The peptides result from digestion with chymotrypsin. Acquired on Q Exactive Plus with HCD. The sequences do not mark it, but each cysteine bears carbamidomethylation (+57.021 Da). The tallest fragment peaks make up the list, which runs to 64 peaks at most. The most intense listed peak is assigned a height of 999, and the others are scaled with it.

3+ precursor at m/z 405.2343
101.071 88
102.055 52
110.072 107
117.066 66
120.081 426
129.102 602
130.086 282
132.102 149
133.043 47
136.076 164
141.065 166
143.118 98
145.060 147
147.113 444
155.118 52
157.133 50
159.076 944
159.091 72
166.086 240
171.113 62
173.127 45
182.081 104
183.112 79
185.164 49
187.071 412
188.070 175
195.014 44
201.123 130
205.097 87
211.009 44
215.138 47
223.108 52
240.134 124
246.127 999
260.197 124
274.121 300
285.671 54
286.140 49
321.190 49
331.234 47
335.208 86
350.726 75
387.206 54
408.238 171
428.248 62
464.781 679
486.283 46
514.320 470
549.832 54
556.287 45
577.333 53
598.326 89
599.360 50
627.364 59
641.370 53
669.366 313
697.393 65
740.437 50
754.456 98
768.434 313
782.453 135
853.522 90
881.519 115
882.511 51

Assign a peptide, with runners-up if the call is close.
  DAVLDRNVAIK (0.99)

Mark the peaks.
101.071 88 ?
102.055 52 ?
110.072 107 ?
117.066 66 ?
120.081 426 ?
129.102 602 y(1)-H2O
130.086 282 y(1)-NH3
132.102 149 ?
133.043 47 ?
136.076 164 ?
141.065 166 ?
143.118 98 ?
145.060 147 ?
147.113 444 y(1)
155.118 52 ?
157.133 50 ?
159.076 944 a(2)
159.091 72 ?
166.086 240 ?
171.113 62 ?
173.127 45 ?
182.081 104 ?
183.112 79 ?
185.164 49 ?
187.071 412 b(2)
188.070 175 ?
195.014 44 ?
201.123 130 ?
205.097 87 ?
211.009 44 ?
215.138 47 ?
223.108 52 ?
240.134 124 ?
246.127 999 ?
260.197 124 y(2)
274.121 300 ?
285.671 54 ?
286.140 49 b(3)
321.190 49 ?
331.234 47 y(3)
335.208 86 ?
350.726 75 y(6)^2
387.206 54 ?
408.238 171 y(7)^2
428.248 62 ?
464.781 679 y(8)^2
486.283 46 ?
514.320 470 y(9)^2
549.832 54 y(10)^2
556.287 45 ?
577.333 53 ?
598.326 89 ?
599.360 50 ?
627.364 59 ?
641.370 53 ?
669.366 313 ?
697.393 65 ?
740.437 50 ?
754.456 98 ?
768.434 313 ?
782.453 135 ?
853.522 90 ?
881.519 115 ?
882.511 51 ?

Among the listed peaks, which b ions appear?
b2 and b3.

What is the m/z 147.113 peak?
You are looking at y(1) at m/z 147.113, which corresponds to the last residue (K), charge 1+.

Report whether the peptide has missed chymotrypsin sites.
n = 1; after L4.